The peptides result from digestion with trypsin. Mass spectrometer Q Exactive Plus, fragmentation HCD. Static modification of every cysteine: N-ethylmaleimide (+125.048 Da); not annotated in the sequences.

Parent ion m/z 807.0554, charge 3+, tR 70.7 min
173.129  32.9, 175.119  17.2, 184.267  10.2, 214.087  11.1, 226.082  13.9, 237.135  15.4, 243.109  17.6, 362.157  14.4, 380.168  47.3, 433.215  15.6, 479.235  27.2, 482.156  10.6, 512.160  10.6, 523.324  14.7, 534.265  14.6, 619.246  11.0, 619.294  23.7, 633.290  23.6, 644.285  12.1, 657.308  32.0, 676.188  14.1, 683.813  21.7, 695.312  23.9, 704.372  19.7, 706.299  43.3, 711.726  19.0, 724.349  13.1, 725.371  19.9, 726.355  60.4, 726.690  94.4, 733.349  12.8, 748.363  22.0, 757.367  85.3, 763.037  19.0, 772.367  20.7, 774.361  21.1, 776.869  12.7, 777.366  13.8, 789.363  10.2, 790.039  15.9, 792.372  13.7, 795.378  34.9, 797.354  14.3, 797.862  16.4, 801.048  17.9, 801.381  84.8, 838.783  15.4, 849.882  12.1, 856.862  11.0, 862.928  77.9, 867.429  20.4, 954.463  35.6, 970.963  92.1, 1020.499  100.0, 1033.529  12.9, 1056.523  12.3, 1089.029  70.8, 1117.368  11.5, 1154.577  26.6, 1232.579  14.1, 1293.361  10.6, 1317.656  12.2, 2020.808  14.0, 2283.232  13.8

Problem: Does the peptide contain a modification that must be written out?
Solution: None.

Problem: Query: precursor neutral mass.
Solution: The expression (m/z − 1.00728) × 3 evaluates to 2418.144 Da.

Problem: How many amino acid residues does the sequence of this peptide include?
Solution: The peptide has 21 residues.

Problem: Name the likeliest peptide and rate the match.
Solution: NQHVTDNRHYTVSYGITGSNR 0.99

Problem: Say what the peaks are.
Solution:
1020.499: y18 2+
726.690: y19 3+ iso1
970.963: y17 2+
801.381: precursor-NH3 3+
862.928: y15 2+
1089.029: y19 2+
726.355: y19 3+
380.168: b3
954.463: y9
479.235: b4
1154.577: y11
695.312: b6
633.290: b10 2+
683.813: b11 2+
867.429: y8
704.372: y7
801.048: precursor-H2O 3+
243.109: b2
175.119: y1
433.215: y4
237.135: HV internal
534.265: y5
362.157: b3-H2O
226.082: b2-NH3
777.366: b13 2+ iso1
724.349: b12-H2O 2+
733.349: b12 2+
776.869: b13 2+
1317.656: y12
849.882: b14-NH3 2+